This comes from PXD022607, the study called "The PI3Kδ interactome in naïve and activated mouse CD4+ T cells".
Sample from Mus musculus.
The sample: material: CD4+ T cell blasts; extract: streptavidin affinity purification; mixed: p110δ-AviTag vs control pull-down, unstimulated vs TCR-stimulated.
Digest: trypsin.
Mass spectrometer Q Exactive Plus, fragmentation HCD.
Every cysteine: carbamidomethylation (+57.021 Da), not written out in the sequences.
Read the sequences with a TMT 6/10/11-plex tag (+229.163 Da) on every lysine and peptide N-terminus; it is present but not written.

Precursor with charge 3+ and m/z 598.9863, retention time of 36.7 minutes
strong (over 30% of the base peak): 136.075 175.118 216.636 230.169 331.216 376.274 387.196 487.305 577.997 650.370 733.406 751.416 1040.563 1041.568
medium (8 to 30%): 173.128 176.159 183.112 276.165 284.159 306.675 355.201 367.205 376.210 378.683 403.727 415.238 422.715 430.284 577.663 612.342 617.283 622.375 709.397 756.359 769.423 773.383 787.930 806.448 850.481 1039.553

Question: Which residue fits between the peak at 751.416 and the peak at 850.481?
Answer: The spacing comes out at 99.065. That corresponds to valine (V), residue mass 99.068.

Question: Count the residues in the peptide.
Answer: Residue count: 14.

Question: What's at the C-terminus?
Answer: Arginine, symbol R.

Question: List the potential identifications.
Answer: TVGYTVTAPEDTRR
ID confidence: 95%

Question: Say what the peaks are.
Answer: Y immonium (136.08) | y1+ (175.12) | y3++ (216.64) | tag ion (230.17) | b1+ (331.22) | y6-NH3++ (378.68) | y6++ (387.20) | y3-NH3+ (415.24) | y7++ (422.72) | b2+ (430.28) | b3+ (487.31) | a4+ (622.38) | b4+ (650.37) | b5-H2O+ (733.41) | b5+ (751.42) | y6-NH3+ (756.36) | y6+ (773.38) | b6+ (850.48)

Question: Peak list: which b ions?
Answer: b1, b2, b3, b4, b5 and b6.